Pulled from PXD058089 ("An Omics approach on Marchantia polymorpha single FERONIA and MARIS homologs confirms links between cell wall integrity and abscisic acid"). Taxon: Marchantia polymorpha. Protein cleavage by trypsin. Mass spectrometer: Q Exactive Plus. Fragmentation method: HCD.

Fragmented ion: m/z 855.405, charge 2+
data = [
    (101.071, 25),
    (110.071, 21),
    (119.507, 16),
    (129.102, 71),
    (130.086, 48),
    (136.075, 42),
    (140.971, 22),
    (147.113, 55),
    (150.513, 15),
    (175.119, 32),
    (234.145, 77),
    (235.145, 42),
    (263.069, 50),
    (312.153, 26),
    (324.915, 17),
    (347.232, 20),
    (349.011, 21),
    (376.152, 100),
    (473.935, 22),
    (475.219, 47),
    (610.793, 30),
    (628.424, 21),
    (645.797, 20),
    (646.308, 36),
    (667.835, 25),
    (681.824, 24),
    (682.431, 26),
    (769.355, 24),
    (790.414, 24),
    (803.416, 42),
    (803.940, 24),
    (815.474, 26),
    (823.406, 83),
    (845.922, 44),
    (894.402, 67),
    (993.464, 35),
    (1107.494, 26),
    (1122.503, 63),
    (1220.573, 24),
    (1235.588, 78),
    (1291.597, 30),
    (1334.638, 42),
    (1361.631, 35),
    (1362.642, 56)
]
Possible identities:
  M(+15.99)DLVIESHDSSFSVK - 90%
Modifications: oxidation on M1; Monoisotopic mass: 1708.7978 Da; Backbone bonds with an ion: 6 of 14; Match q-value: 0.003; Order not fixed by the main ion series: M1-D2, S7-V14
Peak annotations: 147.113: y1; 993.464: y9; 1122.503: y10; 1235.588: y11; 667.835: y12^2; 263.069: b2; 376.152: b3; 475.219: b4; 129.102: y1-18; 130.086: y1-17; 312.153: b3-64; 823.406: prec-64^2; 110.071: immonium H